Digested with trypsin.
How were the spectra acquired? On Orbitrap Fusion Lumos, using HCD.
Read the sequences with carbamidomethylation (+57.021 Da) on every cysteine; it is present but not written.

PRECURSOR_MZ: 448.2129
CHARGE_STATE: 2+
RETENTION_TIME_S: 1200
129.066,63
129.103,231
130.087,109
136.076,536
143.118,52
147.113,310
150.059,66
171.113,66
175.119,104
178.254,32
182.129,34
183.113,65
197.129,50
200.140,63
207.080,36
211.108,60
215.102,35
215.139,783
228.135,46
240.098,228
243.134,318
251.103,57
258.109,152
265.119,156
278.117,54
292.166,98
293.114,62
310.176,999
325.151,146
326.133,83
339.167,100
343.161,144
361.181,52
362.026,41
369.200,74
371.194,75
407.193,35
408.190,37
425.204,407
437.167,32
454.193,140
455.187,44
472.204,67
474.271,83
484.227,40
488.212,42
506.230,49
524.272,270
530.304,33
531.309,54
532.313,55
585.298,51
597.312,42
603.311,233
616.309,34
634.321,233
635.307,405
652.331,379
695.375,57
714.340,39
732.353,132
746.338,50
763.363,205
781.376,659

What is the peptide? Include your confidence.
YEELADR
How sure: 99%

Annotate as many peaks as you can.
136.076	immonium Y
175.119	y1
265.119	a2
293.114	b2
361.181	y3
474.271	y4
585.298	y5-H2O
603.311	y5
714.340	y6-H2O
732.353	y6
Probably mixed in: IEQVDYK, 2+, precursor 447.73. Ions: y1 147.113, b2 243.134, y2 310.176, b3 371.194, y3 425.204, y4 524.272, y5 652.331, y6 781.376